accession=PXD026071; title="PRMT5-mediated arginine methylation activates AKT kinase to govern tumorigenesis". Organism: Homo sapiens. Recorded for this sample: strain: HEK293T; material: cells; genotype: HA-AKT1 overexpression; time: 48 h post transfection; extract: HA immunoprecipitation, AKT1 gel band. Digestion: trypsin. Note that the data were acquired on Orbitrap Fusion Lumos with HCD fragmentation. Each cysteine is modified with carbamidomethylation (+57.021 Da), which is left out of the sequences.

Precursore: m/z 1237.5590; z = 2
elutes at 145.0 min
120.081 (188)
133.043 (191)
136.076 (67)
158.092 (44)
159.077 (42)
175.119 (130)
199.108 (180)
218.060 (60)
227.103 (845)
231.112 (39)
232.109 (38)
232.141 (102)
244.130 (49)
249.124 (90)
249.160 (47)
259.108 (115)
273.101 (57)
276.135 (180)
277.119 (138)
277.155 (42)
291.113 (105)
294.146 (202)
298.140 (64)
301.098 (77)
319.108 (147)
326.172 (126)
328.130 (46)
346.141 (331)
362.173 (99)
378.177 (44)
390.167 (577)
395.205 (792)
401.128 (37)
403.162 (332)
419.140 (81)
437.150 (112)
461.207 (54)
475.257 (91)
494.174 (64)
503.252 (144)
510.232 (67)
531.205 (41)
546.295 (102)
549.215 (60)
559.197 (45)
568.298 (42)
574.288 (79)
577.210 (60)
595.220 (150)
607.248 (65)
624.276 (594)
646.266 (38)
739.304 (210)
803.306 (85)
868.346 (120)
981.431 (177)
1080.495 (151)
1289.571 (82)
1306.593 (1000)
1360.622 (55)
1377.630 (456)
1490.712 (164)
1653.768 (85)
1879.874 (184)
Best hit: [Formyl]-TFCGTPEYLAPEVLEDNDYGR
Est. probability: 75%
Lower-ranked matches: T[Formyl]FCGTPEYLAPEVLEDNDYGR [15%]
Same sequence; the site is what is uncertain.
Peak annotations under the best match:
175.119: y1
232.141: y2
395.205: y3
510.232: y4
624.276: y5
739.304: y6
868.346: y7
981.431: y8
1080.495: y9
1306.593: y11
1377.630: y12
1490.712: y13
1653.768: y14
1879.874: y16
277.119: b2
437.150: b3
494.174: b4
595.220: b5
158.092: y1-NH3
378.177: y3-NH3
607.248: y5-NH3
1289.571: y11-NH3
259.108: b2-H2O
419.140: b3-H2O
577.210: b5-H2O
803.306: b7-H2O
249.124: a2
159.077: int(GT)
199.108: int(TP)
218.060: int(CG)
227.103: int(PE)
249.160: int(YL-CO)
277.155: int(YL)
298.140: int(APE)
301.098: int(CGT-H2O)
319.108: int(CGT)
326.172: int(PEV)
390.167: int(PEY)
503.252: int(PEYL)
568.298: int(PEVLE)
574.288: int(PEYLA)
120.081: immonium F
133.043: immonium C(cam)
136.076: immonium Y